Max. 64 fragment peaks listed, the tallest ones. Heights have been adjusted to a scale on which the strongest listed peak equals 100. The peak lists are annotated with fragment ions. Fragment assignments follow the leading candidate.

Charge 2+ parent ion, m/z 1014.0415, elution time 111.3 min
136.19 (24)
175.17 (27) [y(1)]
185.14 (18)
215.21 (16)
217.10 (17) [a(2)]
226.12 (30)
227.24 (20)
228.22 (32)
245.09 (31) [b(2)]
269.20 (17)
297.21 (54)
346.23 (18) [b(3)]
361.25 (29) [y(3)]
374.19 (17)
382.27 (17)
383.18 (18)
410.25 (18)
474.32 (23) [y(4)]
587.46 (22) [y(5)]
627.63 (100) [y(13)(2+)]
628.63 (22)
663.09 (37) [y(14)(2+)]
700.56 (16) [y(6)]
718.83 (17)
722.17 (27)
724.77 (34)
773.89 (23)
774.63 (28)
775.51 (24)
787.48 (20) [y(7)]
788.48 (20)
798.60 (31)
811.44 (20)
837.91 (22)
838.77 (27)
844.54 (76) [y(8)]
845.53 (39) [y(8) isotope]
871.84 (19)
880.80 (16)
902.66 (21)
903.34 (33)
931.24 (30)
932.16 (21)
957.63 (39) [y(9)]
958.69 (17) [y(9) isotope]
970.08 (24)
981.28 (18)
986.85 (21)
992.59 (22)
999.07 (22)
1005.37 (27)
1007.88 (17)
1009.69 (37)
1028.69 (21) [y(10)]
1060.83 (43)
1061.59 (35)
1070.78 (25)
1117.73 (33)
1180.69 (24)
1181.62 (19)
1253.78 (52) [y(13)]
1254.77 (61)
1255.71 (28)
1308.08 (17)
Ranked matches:
1. DETDEIAPGAALGSLLLSVR [0.90]
Modified residues: none
Bond coverage: 13 of 19
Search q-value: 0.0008
Measured neutral mass: 2026.068 Da
Specificity: one end was not made by the enzyme
Order not fixed by the main ion series: D1-E2, D4-I6, P8-A10, S18-V19

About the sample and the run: The sample was obtained from Salmonella phage SPN3US. The digest was prepared with trypsin. The instrument was Orbitrap Fusion Lumos. Expect fragment mass errors of up to 0.5 m/z.